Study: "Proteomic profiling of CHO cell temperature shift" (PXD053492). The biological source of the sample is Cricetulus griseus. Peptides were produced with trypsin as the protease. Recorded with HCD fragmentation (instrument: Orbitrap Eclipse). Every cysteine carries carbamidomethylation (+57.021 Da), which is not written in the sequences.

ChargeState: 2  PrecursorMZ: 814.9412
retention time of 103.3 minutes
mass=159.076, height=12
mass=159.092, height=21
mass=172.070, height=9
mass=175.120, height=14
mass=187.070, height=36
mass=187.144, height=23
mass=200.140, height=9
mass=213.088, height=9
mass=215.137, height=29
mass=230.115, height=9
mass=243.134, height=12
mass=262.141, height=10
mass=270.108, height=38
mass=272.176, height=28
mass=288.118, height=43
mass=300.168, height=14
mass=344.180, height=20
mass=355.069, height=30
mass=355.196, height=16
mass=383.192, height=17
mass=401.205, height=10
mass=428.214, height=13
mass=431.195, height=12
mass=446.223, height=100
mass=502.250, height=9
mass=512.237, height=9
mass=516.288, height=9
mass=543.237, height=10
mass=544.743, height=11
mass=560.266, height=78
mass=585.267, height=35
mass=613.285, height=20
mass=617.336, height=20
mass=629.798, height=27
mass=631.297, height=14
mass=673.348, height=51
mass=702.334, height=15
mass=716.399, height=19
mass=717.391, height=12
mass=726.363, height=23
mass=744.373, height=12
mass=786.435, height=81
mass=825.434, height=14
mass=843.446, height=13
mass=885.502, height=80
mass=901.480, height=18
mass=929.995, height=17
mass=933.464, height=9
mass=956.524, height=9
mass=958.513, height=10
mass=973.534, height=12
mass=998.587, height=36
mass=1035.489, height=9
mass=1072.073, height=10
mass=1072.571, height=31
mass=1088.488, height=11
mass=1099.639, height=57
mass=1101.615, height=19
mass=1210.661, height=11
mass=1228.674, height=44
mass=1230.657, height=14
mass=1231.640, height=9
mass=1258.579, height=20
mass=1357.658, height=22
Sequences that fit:
1. GETLETLVLLNPSDK, 99%
Mods: none
Elemental formula: C71H121N17O26
Theoretical neutral mass: 1627.8669 Da
Error: +0.6 ppm
Bonds covered: 11 of 14
Annotated peaks: 262.141 y_2; 446.223 y_4; 560.266 y_5; 673.348 y_6; 786.435 y_7; 885.502 y_8; 998.587 y_9; 1099.639 y_10; 1228.674 y_11; 187.070 b_2; 288.118 b_3; 401.205 b_4; 631.297 b_6; 744.373 b_7; 843.446 b_8; 956.524 b_9; 428.214 y_4-H2O; 543.237 y_5-NH3; 1210.661 y_11-H2O; 270.108 b_3-H2O; 383.192 b_4-H2O; 512.237 b_5-H2O; 613.285 b_6-H2O; 726.363 b_7-H2O; 825.434 b_8-H2O; 159.076 a_2; 187.144 int. TL-CO; 215.137 int. TL; 243.134 int. LE; 344.180 int. ETL